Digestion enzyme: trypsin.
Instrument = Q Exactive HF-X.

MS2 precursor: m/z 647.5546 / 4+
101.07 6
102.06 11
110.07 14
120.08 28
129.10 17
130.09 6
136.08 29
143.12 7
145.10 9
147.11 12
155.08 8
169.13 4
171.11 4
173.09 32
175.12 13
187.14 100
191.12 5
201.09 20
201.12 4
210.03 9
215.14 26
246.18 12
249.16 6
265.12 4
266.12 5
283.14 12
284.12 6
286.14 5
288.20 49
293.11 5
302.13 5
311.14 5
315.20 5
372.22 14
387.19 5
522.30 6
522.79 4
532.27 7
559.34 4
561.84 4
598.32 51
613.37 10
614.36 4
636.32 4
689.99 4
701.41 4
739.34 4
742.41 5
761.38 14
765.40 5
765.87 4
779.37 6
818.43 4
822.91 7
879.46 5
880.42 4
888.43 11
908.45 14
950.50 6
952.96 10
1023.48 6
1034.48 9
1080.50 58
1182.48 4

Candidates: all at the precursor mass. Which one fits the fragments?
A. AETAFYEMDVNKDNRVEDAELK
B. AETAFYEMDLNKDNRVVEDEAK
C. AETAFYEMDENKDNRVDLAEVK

C, that is, AETAFYEMDENKDNRVDLAEVK. Matching b and y ions: 9 for A, 9 for B and 12 for C.

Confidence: 99%
Fragment matches: [(147.11, "y1"), (246.18, "y2"), (559.34, "y5"), (522.30, "y9²⁺"), (765.40, "y13²⁺"), (822.91, "y14²⁺"), (888.43, "y15²⁺"), (952.96, "y16²⁺"), (1034.48, "y17²⁺"), (689.99, "y17³⁺"), (201.09, "b2"), (302.13, "b3"), (129.10, "y1-H2O"), (130.09, "y1-NH3"), (173.09, "a2"), (102.06, "imm. E"), (120.08, "imm. F"), (136.08, "imm. Y")]